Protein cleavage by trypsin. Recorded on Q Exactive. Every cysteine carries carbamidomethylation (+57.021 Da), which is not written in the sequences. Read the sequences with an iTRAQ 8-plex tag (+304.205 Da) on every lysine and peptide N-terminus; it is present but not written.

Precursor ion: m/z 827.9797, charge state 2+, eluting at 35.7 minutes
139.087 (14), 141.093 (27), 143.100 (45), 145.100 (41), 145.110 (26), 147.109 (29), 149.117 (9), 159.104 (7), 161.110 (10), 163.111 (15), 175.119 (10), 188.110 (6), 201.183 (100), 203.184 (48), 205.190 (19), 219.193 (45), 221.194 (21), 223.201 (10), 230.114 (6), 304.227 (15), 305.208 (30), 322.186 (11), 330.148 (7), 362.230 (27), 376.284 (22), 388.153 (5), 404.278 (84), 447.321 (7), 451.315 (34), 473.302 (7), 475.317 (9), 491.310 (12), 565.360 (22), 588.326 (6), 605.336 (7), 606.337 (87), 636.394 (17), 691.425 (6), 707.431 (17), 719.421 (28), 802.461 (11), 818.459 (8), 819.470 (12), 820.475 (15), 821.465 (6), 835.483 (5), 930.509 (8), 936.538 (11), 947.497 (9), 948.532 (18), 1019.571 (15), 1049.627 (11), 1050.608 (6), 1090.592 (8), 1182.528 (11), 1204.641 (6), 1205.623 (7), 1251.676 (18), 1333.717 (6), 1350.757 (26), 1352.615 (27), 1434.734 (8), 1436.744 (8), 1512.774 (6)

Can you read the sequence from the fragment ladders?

From precursor m/z 827.9797 and charge 2+, the neutral mass comes to 1653.945 Da.

y series, C-terminal end first, starting from the mass of water plus a proton (19.018):
y1 451.315: +432.297 = K(+304.21)
y2 565.360: +114.045 = N
y3 636.394: +71.034 = A
y4 707.431: +71.037 = A
y5 835.483: +128.052 = Q
y6 936.538: +101.055 = T
y7 1049.627: +113.089 = L/I
y9 1251.676: +202.049 = a gap that may be D + S (this step gives no order)
From the last y ion to the intact peptide (MH+): 403.28 = V with the terminal +304.21

Start at 1.007 (a proton) and follow the b series from the N-terminus:
b1 404.278: +403.271 = V with the terminal +304.21
b2 491.310: +87.032 = S
b3 606.337: +115.027 = D
b4 719.421: +113.084 = L/I
b5 820.475: +101.054 = T
b6 948.532: +128.057 = Q
b7 1019.571: +71.039 = A
b8 1090.592: +71.021 = A
b9 1204.641: +114.049 = N
Interval from the last b ion to the full peptide (MH+ less H2O): 432.30 = K(+304.21)

Record: peptide VSDLTQAANK, matched; mass 1653.951 Da, calculated. Note that the steps do not separate L from I.

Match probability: 99%
Fragment ions: a1 376.284; b1 404.278; y1 451.315; b2-18 473.302; b2 491.310; y2 565.360; b3-18 588.326; b3 606.337; y3 636.394; a4 691.425; y4 707.431; b4 719.421; b5-18 802.461; y5-17 818.459; prec-17^2+ 819.470; b5 820.475; y5 835.483; b6-18 930.509; y6 936.538; b6 948.532; b7 1019.571; y7 1049.627; b8 1090.592; b9 1204.641; y9 1251.676